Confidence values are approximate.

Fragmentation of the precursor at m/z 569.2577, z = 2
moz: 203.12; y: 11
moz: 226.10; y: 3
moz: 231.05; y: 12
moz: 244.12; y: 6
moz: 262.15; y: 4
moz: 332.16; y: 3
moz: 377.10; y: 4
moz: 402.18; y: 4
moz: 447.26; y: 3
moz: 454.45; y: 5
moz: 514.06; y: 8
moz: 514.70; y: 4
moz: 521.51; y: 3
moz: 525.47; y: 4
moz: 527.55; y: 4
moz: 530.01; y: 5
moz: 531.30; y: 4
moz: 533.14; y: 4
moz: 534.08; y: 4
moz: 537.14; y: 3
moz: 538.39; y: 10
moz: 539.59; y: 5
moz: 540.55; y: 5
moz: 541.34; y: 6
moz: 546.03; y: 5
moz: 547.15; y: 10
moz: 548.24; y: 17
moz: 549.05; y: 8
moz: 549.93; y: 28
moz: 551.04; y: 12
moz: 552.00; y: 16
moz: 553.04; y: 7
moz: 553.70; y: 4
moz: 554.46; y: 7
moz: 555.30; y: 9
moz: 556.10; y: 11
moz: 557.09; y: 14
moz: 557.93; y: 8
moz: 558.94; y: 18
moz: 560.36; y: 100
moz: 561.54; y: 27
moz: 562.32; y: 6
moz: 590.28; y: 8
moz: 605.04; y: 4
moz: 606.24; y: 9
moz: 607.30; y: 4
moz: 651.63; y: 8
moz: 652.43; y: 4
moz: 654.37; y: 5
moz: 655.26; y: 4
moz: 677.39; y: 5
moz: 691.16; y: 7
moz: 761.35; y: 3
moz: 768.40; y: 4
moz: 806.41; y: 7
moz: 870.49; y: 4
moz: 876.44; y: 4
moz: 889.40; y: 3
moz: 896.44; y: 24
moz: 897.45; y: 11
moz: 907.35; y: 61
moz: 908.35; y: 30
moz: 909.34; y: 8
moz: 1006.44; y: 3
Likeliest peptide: MVTDTGGVDDK 0.99
Share of listed intensity explained: 44%
Specificity: one end was not made by the enzyme
Peaks accounted for:
560.36 → precursor-H2O(2+)
907.35 → y9
908.35 → y9 iso1
548.24 → b5
231.05 → b2
203.12 → a2
590.28 → y6
691.16 → y7
806.41 → y8
244.12 → y2-H2O
876.44 → b9
377.10 → y3
533.14 → y5
262.15 → y2
889.40 → y9-H2O
447.26 → b4
332.16 → b3
761.35 → b8
1006.44 → y10

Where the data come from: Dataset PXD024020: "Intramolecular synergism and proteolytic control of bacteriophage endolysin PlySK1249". The study covers Streptococcus agalactiae FSL S3-026 and Streptococcus dysgalactiae subsp. equisimilis SK1249. Protease used: trypsin. Fragment m/z values are accurate only to about 0.5.